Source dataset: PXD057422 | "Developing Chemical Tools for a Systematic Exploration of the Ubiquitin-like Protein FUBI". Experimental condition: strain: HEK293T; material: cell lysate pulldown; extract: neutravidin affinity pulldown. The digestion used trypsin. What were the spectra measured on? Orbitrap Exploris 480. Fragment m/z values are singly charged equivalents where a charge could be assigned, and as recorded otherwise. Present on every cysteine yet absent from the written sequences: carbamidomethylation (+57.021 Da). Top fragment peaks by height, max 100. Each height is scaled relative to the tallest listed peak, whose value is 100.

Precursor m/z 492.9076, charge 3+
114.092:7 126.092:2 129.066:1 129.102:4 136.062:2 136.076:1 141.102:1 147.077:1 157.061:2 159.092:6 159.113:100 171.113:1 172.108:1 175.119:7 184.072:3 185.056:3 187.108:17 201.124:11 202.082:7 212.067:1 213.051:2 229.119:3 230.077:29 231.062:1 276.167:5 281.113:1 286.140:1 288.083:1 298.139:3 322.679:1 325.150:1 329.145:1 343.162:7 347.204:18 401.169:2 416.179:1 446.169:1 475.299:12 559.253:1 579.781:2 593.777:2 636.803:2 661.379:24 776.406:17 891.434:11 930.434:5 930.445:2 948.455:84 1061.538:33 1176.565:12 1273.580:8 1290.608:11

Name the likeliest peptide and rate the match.
  SVNDIGDDWKATR | confident, 99%

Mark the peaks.
ion	m/z
y1	175.119
y2	276.167
y3	347.204
y4	475.299
y5	661.379
y6	776.406
y7	891.434
y8	948.455
y9	1061.538
y10	1176.565
y11	1290.608
b2	187.108
b4	416.179
y5-NH3 2+	322.679
y8-H2O	930.445
y10-H2O 2+	579.781
y11-NH3	1273.580
y11-H2O 2+	636.803
a2	159.113
internal-IG	171.113
internal-DI-CO	201.124
internal-ND-CO	202.082
internal-DI	229.119
internal-ND	230.077
internal-DD	231.062
internal-DIG	286.140
internal-GDD	288.083
internal-VND	329.145
internal-NDI	343.162
internal-DIGD	401.169
immonium W	159.092

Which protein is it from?
Avidin (AVD, P02701, Gallus gallus), residues 126 to 138.

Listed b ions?
b2 and b4.

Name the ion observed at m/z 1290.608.
The peak at m/z 1290.608 belongs to y11, i.e. the last 11 residues (NDIGDDWKATR), charge 1+.

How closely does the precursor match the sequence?
Expected m/z 492.9074; deviation +0.3 ppm.